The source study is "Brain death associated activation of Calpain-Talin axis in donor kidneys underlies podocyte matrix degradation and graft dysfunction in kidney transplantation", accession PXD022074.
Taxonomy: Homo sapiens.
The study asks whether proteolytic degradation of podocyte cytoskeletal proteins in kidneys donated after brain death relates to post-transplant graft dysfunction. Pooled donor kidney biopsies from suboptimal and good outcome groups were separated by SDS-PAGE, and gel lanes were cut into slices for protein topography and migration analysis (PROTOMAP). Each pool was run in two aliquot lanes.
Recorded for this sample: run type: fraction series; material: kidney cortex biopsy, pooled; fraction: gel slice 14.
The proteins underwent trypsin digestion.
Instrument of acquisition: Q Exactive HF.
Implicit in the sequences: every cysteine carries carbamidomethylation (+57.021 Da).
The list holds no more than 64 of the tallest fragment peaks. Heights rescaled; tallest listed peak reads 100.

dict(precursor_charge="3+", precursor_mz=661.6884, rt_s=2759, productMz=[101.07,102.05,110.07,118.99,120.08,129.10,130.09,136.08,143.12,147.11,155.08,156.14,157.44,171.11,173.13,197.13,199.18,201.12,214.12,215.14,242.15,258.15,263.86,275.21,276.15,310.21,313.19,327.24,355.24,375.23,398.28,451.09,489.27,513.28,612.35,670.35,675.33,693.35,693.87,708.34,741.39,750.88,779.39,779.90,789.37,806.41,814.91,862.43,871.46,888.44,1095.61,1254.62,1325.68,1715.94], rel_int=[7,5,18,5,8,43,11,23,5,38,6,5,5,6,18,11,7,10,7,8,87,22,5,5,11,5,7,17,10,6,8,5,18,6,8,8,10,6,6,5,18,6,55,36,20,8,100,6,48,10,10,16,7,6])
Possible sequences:
  AGLLAGDRLVEVNGENVEK	firm, 99%
Elemental formula: C84H143N25O30 | Calculated monoisotopic mass: 1982.0433 Da | Explained intensity: 66% | Source protein: Na(+)/H(+) exchange regulatory cofactor NHE-RF1 (NHERF1, O14745) | Species: Homo sapiens | Observed mass: 1982.043 Da | Order not fixed by the main ion series: A1-L3, D7-E11, G14-E15
Fragment assignments: 101.07 -> a2+, 102.05 -> imm. E, 129.10 -> y1-H2O+, 130.09 -> y1-NH3+, 143.12 -> internal GL-CO, 147.11 -> y1+, 171.11 -> internal GL, 214.12 -> internal VN, 242.15 -> b3+, 258.15 -> y2-H2O+, 276.15 -> y2+, 327.24 -> a4+, 355.24 -> b4+, 375.23 -> y3+, 489.27 -> y4+, 675.33 -> y6+, 750.88 -> y13++, 779.39 -> y14++, 789.37 -> y7+, 806.41 -> y15-NH3++, 814.91 -> y15++, 871.46 -> y16++, 888.44 -> y8+, 1095.61 -> b11+